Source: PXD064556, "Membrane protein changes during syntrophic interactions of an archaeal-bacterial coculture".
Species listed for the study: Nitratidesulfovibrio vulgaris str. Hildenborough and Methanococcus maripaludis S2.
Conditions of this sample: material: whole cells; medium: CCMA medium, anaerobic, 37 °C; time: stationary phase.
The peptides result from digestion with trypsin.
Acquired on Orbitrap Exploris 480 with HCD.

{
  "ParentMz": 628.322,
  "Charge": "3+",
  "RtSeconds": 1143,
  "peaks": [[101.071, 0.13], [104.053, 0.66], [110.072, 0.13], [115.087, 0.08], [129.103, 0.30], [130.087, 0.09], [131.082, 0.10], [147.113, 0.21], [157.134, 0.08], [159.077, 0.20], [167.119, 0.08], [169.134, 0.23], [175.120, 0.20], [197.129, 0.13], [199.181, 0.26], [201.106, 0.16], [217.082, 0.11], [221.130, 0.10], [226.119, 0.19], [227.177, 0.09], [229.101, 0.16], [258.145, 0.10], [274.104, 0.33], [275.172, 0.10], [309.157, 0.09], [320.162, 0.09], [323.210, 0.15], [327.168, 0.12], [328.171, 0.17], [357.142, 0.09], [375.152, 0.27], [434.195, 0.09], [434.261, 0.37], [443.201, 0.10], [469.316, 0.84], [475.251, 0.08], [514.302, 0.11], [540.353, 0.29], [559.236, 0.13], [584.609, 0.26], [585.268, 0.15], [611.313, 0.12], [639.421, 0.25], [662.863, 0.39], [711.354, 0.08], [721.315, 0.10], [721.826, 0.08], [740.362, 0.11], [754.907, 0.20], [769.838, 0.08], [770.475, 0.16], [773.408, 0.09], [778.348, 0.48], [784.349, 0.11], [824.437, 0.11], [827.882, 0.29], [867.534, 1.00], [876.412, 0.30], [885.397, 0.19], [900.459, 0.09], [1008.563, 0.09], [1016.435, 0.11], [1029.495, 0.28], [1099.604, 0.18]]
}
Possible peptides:
1) TGDTPSPQTMPMVAPPKK (99%)
PTMs: none
Formula: C81H135N21O26S2
Calculated mass: 1881.9329 Da
Intensity explained: 53%
Cleavages seen: 11 of 17
Protein's organism: Nitratidesulfovibrio vulgaris
Neutral mass: 1881.944 Da
Residues whose order the peaks leave open: T1-G2, P5-S6, P7-Q8, P11-M12, P15-K17
Fragment annotation: 101.071 immonium Q; 104.053 immonium M; 129.103 y_1-H2O; 130.087 y_1-NH3; 131.082 a_2; 147.113 y_1; 159.077 b_2; 201.106 int(MP-CO); 217.082 int(DT); 226.119 int(PQ); 229.101 int(MP); 274.104 b_3; 309.157 int(PQT-H2O); 323.210 int(PPK); 327.168 int(PQT); 328.171 int(PMV); 357.142 b_4-H2O; 375.152 b_4; 434.261 y_8++; 469.316 y_4; 540.353 y_5; 559.236 b_6; 639.421 y_6; 662.863 y_12++; 754.907 y_14++; 784.349 b_8; 885.397 b_9; 1016.435 b_10; 1099.604 y_10